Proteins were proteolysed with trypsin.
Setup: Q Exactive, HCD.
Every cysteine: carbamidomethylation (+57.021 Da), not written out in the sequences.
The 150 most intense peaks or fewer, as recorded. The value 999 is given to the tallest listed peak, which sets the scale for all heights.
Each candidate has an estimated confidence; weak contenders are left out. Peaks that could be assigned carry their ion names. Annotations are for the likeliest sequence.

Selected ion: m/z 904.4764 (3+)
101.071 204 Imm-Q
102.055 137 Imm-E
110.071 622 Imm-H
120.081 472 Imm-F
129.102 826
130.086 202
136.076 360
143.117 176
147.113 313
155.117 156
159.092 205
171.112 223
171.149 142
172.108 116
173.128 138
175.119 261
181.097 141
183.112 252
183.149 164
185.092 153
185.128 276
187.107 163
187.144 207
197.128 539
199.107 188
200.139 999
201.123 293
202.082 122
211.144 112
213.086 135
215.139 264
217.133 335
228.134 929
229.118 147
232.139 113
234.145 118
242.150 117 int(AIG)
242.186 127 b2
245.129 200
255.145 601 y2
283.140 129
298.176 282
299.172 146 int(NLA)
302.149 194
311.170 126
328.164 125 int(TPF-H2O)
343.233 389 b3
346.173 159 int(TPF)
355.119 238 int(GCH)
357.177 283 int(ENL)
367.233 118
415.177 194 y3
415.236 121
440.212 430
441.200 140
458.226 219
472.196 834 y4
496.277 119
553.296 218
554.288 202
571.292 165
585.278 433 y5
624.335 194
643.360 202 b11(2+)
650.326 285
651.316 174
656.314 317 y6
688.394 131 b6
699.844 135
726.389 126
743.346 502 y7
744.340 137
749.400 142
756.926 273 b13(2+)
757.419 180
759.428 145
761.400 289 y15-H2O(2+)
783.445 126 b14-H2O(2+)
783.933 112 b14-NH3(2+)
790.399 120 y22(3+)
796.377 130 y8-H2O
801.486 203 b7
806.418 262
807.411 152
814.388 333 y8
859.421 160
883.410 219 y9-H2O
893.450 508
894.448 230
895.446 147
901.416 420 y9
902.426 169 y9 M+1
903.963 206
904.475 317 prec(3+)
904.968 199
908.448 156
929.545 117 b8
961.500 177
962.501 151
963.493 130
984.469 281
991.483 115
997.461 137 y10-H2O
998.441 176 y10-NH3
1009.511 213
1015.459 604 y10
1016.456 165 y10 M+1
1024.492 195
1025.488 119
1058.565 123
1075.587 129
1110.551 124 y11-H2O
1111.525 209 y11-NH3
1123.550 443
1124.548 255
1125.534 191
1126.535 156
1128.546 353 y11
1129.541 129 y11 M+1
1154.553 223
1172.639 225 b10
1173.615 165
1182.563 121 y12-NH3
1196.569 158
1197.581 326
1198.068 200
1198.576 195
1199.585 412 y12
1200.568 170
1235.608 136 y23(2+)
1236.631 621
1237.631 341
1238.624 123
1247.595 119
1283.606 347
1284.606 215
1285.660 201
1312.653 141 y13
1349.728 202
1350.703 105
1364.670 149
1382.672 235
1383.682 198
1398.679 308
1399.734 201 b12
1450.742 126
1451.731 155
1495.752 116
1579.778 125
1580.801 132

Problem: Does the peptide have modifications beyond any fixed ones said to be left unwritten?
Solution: No, none.

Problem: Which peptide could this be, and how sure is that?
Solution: KLTPFTIQENLNLALNSASAIGCHV
Est. probability: 99%
Could also be: n/a